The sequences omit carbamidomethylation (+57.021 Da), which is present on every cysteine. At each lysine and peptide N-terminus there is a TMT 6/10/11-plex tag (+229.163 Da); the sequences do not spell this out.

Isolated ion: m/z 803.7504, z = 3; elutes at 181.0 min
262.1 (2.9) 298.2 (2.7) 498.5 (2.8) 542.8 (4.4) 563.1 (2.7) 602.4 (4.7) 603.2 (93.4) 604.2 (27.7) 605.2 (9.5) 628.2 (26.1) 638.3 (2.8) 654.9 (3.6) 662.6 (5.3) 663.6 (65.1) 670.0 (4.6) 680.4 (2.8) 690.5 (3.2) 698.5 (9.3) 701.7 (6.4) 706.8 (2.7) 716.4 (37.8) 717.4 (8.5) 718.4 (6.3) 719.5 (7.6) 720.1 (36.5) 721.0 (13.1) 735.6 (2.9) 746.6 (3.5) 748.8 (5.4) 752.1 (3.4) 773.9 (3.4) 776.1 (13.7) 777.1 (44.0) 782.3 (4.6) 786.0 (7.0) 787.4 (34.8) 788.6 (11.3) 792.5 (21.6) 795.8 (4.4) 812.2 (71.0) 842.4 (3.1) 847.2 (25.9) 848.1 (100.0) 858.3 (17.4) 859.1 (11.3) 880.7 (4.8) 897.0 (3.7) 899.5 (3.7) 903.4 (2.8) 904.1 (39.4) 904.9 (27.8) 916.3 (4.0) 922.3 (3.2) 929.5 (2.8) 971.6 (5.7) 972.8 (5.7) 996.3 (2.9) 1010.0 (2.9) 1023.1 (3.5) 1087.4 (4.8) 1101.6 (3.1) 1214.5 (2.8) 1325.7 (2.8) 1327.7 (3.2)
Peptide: VFFQNMEEALLAALPEDSR, fairly high
Modifications: only the fixed ones; Molecular formula: C105[13C]4H170N25[15N]O33S; Error: +1.9 ppm; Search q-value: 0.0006; From protein: BOS complex subunit NCLN (PAPYR_1996, A0ABQ8UQJ0); Protein positions: 322-340; Peptide ends: one end was not made by the enzyme
Annotated peaks: 262.1 y(2), 542.8 y(10)(2+), 603.2 y(5), 604.2 y(5)+i, 663.6 b(9)(2+), 698.5 y(13)-18(2+) or y(6)-18, 716.4 y(6), 717.4 y(6)+i, 720.1 b(10)(2+), 776.1 b(11)(2+), 787.4 y(7), 812.2 b(12)(2+), 847.2 b(13)(2+) or b(5)-18, 858.3 y(8), 859.1 y(8)+i, 904.1 b(14)(2+), 971.6 y(9), 1325.7 b(9)

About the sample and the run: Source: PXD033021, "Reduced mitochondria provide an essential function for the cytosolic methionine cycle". Derived from Paratrimastix pyriformis. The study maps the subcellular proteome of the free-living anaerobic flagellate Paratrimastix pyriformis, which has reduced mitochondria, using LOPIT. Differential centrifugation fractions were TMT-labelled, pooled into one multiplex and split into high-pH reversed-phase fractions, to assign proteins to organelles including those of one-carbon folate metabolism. Sample conditions: material: cells; tmt channels: differential centrifugation subcellular fractions (LOPIT). Digested with trypsin. Mass spectrometer Orbitrap Fusion, fragmentation CID. Fragment m/z values are accurate only to about 0.5.